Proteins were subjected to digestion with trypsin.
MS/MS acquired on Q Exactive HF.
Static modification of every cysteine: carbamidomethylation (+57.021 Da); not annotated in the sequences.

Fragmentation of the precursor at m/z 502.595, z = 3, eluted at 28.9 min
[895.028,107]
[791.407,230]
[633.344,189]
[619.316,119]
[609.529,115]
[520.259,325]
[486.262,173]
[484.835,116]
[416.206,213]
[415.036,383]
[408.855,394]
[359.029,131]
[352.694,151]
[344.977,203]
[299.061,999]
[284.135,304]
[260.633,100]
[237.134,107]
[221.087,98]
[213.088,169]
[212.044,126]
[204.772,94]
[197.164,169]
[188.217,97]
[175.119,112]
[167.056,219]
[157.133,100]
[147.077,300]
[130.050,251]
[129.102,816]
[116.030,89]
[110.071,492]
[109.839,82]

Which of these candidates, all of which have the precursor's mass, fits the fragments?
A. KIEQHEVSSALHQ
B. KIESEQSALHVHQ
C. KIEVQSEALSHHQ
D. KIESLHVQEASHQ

The answer is B.

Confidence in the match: 0.99
Ion assignments:
110.071 imm. H
520.259 y4
284.135 y2
147.077 y1
130.050 y1-NH3
791.407 y7
633.344 y5
352.694 y6^2+
260.633 y4^2+